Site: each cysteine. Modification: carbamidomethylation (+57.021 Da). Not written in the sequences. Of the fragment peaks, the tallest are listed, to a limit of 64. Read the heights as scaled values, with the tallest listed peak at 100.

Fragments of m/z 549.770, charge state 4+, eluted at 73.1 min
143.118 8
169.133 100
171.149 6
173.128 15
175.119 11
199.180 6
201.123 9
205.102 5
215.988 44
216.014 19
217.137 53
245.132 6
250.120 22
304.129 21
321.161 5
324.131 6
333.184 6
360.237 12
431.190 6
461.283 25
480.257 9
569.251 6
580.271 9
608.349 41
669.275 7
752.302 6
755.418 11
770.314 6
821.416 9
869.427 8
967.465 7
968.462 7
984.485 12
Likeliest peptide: LMMDGHEVTVVDNFFTGRK, highly likely, 90%
Molecular formula: C96H150N26O29S2 | Intensity explained: 34% | From protein: UDP-glucuronic acid decarboxylase 1 (UXS1, A0AAA9T394) | Protein positions: 108-126 | Precursor neutral mass: 2195.051 Da | Order taken from the database: L1-M2, M3-V11, D12-N13, G17-K19
Fragment annotation: {"y3+": 360.237, "y4+": 461.283, "y5+": 608.349, "y6+": 755.418, "y8+": 984.485, "b2+": 245.132, "y8-NH3+": 967.465, "a2+": 217.137, "int. GHE": 324.131, "y8-NH3+ M+1": 968.462}

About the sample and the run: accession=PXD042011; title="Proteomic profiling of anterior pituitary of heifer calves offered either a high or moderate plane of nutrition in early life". Sample from Bos taurus. Sample details: material: anterior pituitary; time: 21 weeks of age. Protease for the digest: trypsin. Fragmentation: HCD; instrument: Q Exactive HF.